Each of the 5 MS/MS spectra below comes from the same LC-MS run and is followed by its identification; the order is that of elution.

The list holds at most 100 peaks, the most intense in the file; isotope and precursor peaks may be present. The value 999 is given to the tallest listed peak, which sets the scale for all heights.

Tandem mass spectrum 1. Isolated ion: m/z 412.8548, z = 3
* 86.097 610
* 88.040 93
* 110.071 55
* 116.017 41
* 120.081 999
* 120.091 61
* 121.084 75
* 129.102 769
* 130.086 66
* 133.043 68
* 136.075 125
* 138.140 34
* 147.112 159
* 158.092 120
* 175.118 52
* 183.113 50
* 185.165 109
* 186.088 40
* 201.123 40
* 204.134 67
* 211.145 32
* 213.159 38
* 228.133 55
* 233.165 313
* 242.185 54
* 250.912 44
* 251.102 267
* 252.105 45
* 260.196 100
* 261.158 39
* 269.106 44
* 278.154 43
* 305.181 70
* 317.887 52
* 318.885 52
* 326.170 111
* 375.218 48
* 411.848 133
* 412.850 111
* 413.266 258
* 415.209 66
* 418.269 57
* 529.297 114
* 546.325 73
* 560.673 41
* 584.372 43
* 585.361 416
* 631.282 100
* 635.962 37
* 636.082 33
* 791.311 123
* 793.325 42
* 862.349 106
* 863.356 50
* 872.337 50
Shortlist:
- FLNAC[+57.0215]TDHMK: 99%
Elemental formula: C52H81N15O16S2
Theoretical neutral mass: 1235.5427 Da
Bonds covered: 7 of 9
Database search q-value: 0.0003
Peak labels: 86.10 immonium L/I, 88.04 immonium D, 110.07 immonium H, 120.08 immonium F, 121.08 immonium F+i, 129.10 y1-H2O, 130.09 y1-NH3, 133.04 immonium C(cam), 147.11 y1, 158.09 internal NA-CO, 186.09 internal NA, 228.13 internal LN, 233.17 a2, 261.16 b2, 269.11 internal HM, 278.15 y2, 412.85 parent³⁺, 415.21 y3, 631.28 y5, 791.31 y6, 862.35 y7, 863.36 y7+i

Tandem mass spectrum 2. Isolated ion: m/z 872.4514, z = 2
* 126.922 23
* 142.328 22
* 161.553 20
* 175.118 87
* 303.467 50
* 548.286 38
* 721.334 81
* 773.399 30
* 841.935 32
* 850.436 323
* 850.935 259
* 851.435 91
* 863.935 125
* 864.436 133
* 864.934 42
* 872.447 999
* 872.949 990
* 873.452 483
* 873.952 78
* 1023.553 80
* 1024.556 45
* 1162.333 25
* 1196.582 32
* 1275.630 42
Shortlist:
- TPNRHDYALKPFER: 90%
Elemental formula: C78H118N24O22
Theoretical neutral mass: 1742.8853 Da
Bonds covered: 5 of 13
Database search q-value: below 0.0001
Peak labels: 175.12 y1, 548.29 y4, 721.33 b6, 773.40 y12²⁺, 863.94 parent-NH3²⁺, 864.44 parent-NH3²⁺+i, 864.93 parent-NH3²⁺+2i, 872.45 parent²⁺, 872.95 parent²⁺+i, 873.45 parent²⁺+2i, 873.95 parent²⁺+3i, 1023.55 y8, 1024.56 y8+i, 1275.63 y10

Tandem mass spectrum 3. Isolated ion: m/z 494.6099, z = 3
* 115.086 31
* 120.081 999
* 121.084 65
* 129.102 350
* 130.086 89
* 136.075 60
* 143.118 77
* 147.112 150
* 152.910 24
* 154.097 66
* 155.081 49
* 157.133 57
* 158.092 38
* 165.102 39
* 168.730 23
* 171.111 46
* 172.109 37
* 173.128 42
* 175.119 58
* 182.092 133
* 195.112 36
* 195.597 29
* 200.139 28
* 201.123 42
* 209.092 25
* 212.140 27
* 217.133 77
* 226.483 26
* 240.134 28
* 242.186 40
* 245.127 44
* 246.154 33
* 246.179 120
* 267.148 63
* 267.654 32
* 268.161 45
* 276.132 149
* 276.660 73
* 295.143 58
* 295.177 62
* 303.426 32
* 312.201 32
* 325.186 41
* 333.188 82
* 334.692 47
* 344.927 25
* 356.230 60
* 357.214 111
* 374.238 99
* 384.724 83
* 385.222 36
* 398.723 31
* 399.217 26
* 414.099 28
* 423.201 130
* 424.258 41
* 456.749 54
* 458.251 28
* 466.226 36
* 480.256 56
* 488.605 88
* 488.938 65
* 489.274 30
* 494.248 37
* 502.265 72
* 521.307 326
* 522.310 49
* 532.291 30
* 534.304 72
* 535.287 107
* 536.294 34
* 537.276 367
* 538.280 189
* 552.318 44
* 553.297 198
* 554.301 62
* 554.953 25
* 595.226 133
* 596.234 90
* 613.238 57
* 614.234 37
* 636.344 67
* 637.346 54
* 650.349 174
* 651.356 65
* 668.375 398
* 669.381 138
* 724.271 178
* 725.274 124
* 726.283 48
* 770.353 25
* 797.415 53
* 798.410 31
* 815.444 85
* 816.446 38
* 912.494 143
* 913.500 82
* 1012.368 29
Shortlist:
- QAIKEPFFFQVK: 99%
Elemental formula: C73H108N16O17
Theoretical neutral mass: 1480.8078 Da
Bonds covered: 7 of 11
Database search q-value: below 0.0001
Peak labels: 120.08 immonium F, 121.08 immonium F+i, 129.10 y1-H2O, 130.09 y1-NH3, 147.11 y1, 172.11 a2, 182.09 b2-H2O, 212.14 b4-H2O²⁺, 217.13 internal PF-CO, 242.19 internal IK, 245.13 internal PF, 246.18 y2, 267.15 internal FF-CO, 276.13 internal FQ, 276.66 b5-H2O²⁺, 295.14 internal FF, 295.18 b3-H2O, 325.19 b6-H2O²⁺, 334.69 y5²⁺, 356.23 y3-H2O, 357.21 y3-NH3, 374.24 y3, 398.72 b7-H2O²⁺, 399.22 b7-NH3²⁺, 423.20 internal FFQ, 424.26 b4-NH3, 456.75 y7²⁺, 488.61 parent-H2O³⁺, 488.94 parent-H2O³⁺+i, 489.27 parent-H2O³⁺+2i, 502.27 internal KEPF, 521.31 y4, 522.31 y4+i, 552.32 b5-H2O, 553.30 b5-NH3, 554.30 b5-NH3+i, 650.35 b6-NH3, 651.36 b6-NH3+i, 668.38 y5, 669.38 y5+i, 797.42 b7-NH3, 815.44 y6, 816.45 y6+i, 912.49 y7, 913.50 y7+i

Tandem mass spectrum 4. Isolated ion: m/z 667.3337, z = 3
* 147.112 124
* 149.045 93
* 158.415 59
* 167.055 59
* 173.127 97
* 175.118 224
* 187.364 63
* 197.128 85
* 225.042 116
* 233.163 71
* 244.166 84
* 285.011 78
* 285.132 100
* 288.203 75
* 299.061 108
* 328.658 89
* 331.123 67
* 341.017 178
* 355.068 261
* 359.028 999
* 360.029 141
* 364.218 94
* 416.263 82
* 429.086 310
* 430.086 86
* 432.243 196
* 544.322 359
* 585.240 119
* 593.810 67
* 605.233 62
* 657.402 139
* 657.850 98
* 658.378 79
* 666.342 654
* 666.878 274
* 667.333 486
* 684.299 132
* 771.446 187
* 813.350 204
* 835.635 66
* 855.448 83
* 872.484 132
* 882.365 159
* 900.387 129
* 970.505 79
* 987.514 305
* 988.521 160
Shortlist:
- GAHDGFVESLDTNIQQIR: 99%
Elemental formula: C85H134N26O30
Theoretical neutral mass: 1998.9759 Da
Bonds covered: 12 of 17
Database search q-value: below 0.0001
Peak labels: 175.12 y1, 288.20 y2, 331.12 internal DTN, 416.26 y3, 544.32 y4, 585.24 b6, 657.40 y5, 667.33 parent³⁺, 684.30 b7, 771.45 y6, 813.35 b8, 872.48 y7, 882.37 b9-H2O, 900.39 b9, 970.51 y8-NH3, 987.51 y8, 988.52 y8+i

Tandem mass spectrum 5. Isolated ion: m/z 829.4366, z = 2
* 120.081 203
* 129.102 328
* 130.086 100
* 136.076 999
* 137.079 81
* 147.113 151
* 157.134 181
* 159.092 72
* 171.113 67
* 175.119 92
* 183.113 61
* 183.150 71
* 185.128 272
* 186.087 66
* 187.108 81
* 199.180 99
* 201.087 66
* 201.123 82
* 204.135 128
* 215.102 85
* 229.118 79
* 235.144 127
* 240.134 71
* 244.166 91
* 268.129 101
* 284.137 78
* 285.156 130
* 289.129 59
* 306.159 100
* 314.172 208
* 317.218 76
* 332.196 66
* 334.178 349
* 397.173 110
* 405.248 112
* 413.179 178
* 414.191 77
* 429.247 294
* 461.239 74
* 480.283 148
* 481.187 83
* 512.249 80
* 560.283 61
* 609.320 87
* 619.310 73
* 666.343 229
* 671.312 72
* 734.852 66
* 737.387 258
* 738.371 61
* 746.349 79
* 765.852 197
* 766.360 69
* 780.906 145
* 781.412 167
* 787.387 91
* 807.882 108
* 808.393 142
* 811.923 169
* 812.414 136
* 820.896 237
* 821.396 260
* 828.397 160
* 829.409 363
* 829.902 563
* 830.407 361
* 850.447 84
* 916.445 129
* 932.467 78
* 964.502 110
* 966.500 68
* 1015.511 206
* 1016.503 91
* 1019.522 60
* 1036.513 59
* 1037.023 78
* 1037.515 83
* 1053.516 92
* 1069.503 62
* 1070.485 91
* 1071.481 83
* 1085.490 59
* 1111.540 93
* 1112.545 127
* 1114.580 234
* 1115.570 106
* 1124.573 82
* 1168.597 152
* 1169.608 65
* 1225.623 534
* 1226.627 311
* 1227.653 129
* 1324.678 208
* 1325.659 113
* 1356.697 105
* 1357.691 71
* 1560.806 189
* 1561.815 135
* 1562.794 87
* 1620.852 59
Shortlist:
- IGYVGGFNIAGEYLGK: 99%
Elemental formula: C78H116N18O22
Theoretical neutral mass: 1656.8512 Da
Bonds covered: 13 of 15
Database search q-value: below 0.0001
Peak labels: 120.08 immonium F, 129.10 y1-H2O, 130.09 y1-NH3, 136.08 immonium Y, 137.08 immonium Y+i, 147.11 y1, 171.11 b2, 187.11 y2-NH3, 204.14 y2, 317.22 y3, 334.18 b3, 480.28 y4, 609.32 y5, 666.34 y6, 737.39 y7, 808.39 b8, 964.50 y9, 1168.60 y11, 1169.61 y11+i, 1225.62 y12, 1226.63 y12+i, 1324.68 y13

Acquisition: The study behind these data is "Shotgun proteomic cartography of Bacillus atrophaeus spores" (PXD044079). Material from Bacillus atrophaeus ATCC 9372 was analysed. The peptides result from digestion with trypsin. MS used: Q Exactive HF.